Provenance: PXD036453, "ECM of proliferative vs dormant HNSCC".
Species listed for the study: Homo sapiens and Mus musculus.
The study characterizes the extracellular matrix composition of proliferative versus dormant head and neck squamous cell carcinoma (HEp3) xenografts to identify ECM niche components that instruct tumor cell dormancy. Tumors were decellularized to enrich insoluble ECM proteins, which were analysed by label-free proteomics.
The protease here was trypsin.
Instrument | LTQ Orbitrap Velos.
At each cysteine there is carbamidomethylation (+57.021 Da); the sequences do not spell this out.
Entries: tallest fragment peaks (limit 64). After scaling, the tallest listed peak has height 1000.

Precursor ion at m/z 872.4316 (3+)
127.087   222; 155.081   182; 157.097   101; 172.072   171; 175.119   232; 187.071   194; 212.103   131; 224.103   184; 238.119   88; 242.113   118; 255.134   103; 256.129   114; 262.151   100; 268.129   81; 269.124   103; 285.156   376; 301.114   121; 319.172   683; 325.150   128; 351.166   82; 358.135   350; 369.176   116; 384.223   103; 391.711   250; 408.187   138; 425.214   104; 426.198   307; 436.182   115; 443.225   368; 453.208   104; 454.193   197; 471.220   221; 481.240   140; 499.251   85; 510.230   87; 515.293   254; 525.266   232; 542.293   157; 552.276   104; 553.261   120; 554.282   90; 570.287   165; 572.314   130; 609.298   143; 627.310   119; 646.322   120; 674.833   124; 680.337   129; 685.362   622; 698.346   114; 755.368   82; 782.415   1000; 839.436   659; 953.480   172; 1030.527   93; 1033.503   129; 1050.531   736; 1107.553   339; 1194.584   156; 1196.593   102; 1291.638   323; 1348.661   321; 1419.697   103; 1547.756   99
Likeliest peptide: GENGIVGPTGSVGAAGPSGPNGPP(+15.99)GPVGSR
Estimated confidence: 0.90
Modified residues: oxidation on P24
Elemental formula: C109H175N35O40
Calculated monoisotopic mass: 2614.2736 Da
Error: -0.2 ppm
Share of listed intensity explained: 87%
Organism: Mus musculus
Precursor neutral mass: 2614.273 Da
Residues the ladder does not order: G1-E2, P8-V12, G13-A14, P26-V27
Ions assigned: int(GP-CO) (127.087), int(GP) (155.081), int(VG) (157.097), int(NG) (172.072), y1 (175.119), b2 (187.071), int(PN) (212.103), int(GPS-H2O) (224.103), int(GPT-H2O) (238.119), int(GPS) (242.113), int(GPT) (256.129), y2 (262.151), int(GPP(+15.99)) (268.129), int(GPN) (269.124), int(NGI) (285.156), b3 (301.114), y3 (319.172), int(GPP(+15.99)G) (325.150), b4 (358.135), int(NGIV) (384.223), y8^2+ (391.711), a5 (443.225), b5-H2O (453.208), b5-NH3 (454.193), b5 (471.220), int(PTGSVG) (499.251), int(PSGPNG) (510.230), y5 (515.293), a6 (542.293), b6-H2O (552.276), b6-NH3 (553.261), y12^2+ (554.282), b6 (570.287), y6 (572.314), b7-H2O (609.298), b7 (627.310), y14^2+ (646.322), y15^2+ (674.833), y7 (685.362), y8 (782.415), y9 (839.436), y10 (953.480), y11-NH3 (1033.503), y11 (1050.531), y12 (1107.553), y13 (1194.584), b14 (1196.593), y14 (1291.638), y15 (1348.661), y16 (1419.697), y18 (1547.756)